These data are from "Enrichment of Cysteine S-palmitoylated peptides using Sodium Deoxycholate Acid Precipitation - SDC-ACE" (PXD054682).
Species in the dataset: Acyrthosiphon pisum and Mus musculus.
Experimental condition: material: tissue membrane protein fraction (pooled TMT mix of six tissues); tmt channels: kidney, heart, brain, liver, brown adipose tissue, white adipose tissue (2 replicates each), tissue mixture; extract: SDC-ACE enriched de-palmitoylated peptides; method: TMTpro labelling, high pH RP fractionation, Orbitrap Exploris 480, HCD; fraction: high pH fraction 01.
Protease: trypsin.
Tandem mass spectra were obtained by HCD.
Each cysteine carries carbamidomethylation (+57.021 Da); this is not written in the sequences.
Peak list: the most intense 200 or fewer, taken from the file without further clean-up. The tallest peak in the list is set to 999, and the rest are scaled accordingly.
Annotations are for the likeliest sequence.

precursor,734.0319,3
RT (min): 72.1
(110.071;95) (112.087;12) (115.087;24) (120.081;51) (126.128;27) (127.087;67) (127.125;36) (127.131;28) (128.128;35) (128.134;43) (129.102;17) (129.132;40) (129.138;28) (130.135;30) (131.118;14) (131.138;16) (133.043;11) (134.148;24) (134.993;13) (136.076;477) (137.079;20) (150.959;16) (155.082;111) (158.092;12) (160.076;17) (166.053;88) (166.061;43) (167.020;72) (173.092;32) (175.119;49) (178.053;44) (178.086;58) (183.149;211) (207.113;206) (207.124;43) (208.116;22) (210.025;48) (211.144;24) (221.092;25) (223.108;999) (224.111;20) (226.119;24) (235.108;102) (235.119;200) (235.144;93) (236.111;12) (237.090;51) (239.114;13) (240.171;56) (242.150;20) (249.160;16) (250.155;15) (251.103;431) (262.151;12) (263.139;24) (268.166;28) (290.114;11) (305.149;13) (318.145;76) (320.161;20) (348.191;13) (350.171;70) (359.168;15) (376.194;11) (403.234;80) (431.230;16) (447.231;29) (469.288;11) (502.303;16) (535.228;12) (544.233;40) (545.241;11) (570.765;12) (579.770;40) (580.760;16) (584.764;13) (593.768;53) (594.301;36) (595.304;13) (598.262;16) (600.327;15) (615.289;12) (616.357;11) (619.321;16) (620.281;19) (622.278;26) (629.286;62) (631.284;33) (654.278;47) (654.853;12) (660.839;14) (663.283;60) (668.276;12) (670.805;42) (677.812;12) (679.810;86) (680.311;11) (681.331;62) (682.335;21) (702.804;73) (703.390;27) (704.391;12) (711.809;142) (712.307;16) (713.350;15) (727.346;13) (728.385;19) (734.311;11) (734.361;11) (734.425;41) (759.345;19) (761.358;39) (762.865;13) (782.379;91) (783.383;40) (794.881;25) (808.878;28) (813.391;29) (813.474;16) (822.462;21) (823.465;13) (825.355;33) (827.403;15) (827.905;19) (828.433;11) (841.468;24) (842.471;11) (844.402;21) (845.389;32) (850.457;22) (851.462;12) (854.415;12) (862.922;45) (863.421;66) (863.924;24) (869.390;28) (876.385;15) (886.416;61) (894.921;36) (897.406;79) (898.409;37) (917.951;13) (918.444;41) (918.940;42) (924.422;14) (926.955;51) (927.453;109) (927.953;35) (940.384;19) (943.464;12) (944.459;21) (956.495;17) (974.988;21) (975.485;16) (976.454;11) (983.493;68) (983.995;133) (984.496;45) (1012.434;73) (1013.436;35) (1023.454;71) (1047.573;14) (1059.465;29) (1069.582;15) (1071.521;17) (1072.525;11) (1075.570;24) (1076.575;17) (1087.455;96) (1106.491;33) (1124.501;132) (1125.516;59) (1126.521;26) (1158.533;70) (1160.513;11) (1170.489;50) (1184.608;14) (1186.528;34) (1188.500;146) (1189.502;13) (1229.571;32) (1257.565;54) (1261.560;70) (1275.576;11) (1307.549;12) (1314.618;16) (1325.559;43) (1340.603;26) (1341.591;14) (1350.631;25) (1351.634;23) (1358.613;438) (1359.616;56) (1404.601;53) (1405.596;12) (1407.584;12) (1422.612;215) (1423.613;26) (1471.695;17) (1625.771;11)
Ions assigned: 175.119: y1, 262.151: y2, 376.194: y3, 447.231: y4, 594.301: y5, 681.331: y6, 782.379: y7, 897.406: y8, 1012.434: y9, 1350.631: y12, 827.403: y14^2+, 862.922: y15^2+, 926.955: y16^2+, 983.493: y17^2+, 235.108: b2, 348.191: b3, 703.390: b6, 850.457: b7, 1075.570: b9, 158.092: y1-NH3, 359.168: y3-NH3, 854.415: y15-NH3^2+, 917.951: y16-H2O^2+, 918.444: y16-NH3^2+, 974.988: y17-NH3^2+, 207.113: a2, 822.462: a7, 1047.573: a9, 469.288: int. LQAR, 112.087: imm. R-NH3, 120.081: imm. F, 136.076: imm. Y, 137.079: imm. Y iso1, 208.116: a2 iso1, 236.111: b2 iso1, 595.304: y5 iso1, 682.335: y6 iso1, 704.391: b6 iso1, 783.383: y7 iso1, 823.465: a7 iso1, 827.905: y14^2+ iso1, 851.462: b7 iso1, 863.421: y15^2+ iso1, 863.924: y15^2+ iso2, 898.409: y8 iso1, 918.940: y16-NH3^2+ iso1, 927.453: y16^2+ iso1, 927.953: y16^2+ iso2, 975.485: y17-NH3^2+ iso1, 983.995: y17^2+ iso1, 984.496: y17^2+ iso2, 1013.436: y9 iso1, 1076.575: b9 iso1, 1351.634: y12 iso1
Candidate: AYLQARFPQLDDTSFANSR
P(correct): 99%
Next best: none found
Modifications: none
Chemical formula: C97H146N28O31
Matched intensity: 26%
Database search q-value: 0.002
Protein match: Fatty acid synthase (Fasn, P19096)
Precursor neutral mass: 2199.074 Da
Residues the ladder does not order: A1-Y2, P8-Q9